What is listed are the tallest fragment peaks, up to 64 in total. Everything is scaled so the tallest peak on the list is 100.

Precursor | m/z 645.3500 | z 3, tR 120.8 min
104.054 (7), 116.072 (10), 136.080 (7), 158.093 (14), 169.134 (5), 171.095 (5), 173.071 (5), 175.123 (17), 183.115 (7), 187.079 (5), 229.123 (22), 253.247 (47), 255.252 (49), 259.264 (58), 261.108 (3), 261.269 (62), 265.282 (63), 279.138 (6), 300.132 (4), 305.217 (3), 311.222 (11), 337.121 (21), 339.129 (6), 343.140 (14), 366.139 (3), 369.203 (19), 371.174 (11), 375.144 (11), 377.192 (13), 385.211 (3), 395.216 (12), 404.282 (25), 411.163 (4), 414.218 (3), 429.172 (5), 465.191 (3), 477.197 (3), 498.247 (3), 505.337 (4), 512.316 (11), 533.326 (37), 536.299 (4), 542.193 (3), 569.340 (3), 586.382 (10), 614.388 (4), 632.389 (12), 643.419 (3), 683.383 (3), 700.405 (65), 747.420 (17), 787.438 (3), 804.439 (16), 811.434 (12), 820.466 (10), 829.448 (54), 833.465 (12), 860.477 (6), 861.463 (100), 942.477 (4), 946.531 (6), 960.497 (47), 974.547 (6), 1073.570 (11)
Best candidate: [+304.2071]-VEVDGGIMEGGGQILR (confidence 99%)
Calculated monoisotopic mass: 1933.0264 Da | Precursor mass error: +0.9 ppm | Explained intensity: 45% | Cleavages seen: 9 of 15 | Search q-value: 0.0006 | Measured neutral mass: 1933.028 Da | Residues the ladder does not order: G10-R16
Peak labels:
104.054 immonium M
158.093 y(1)-NH3
300.132 GGGQ internal
404.282 b(1)
505.337 a(2)
512.316 y(4)-NH3
533.326 b(2)
569.340 y(5)-NH3
614.388 b(3)-H2O
632.389 b(3)
683.383 y(7)-NH3
700.405 y(7)
747.420 b(4)
804.439 b(5)
811.434 y(8)-H2O
829.448 y(8)
833.465 a(6)
861.463 b(6)
942.477 y(9)-H2O
960.497 y(9)
974.547 b(7)
1073.570 y(10)

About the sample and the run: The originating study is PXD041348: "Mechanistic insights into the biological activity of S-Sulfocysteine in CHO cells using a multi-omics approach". The biological source of the sample is Cricetulus griseus. The sample: run type: fraction series; strain: CHO-K1 GS; material: cells; extract: tryptic peptides, high pH reversed-phase fraction; fraction: fraction 2. Protein digestion was performed with trypsin. Instrument used: timsTOF Pro.